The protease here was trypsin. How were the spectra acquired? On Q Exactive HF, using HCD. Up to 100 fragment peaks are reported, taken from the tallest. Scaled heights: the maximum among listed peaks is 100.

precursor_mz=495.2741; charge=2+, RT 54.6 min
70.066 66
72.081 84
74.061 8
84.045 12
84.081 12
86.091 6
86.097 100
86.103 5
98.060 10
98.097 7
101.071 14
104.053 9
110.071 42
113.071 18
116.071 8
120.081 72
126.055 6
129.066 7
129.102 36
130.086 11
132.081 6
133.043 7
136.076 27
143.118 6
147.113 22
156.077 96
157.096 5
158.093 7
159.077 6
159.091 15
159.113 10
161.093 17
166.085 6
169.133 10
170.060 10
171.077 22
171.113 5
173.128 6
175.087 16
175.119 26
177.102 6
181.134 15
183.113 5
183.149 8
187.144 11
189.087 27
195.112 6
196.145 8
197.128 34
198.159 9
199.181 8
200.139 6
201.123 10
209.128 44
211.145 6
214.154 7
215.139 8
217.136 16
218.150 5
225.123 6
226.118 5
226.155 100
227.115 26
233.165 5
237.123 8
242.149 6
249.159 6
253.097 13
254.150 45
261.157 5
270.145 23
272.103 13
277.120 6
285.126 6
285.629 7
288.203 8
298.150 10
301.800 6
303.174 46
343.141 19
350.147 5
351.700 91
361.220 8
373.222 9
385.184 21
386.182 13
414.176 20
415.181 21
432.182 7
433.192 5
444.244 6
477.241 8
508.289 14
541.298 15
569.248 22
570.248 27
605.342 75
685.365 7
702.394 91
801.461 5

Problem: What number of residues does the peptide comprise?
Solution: Residue count: 9.

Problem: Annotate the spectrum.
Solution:
* 175.119 = y1
* 361.220 = y3
* 508.289 = y4
* 605.342 = y5
* 303.174 = y5²⁺
* 702.394 = y6
* 351.700 = y6²⁺
* 801.461 = y7
* 189.087 = b2
* 158.093 = y1-NH3
* 685.365 = y6-NH3
* 171.077 = b2-H2O
* 270.145 = b3-H2O
* 74.061 = a1
* 161.093 = a2
* 70.066 = imm. P
* 72.081 = imm. V
* 120.081 = imm. F

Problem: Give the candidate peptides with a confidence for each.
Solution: TSVPPFSVR
Certainty: near certain
Could also be: none in contention

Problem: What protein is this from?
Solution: Carbonic anhydrase 14 (Ca14, Q9WVT6, Mus musculus), residues 191 to 199.

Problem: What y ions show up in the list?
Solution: y1, y3, y4, y5, y6 and y7.

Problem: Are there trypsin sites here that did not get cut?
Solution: None present.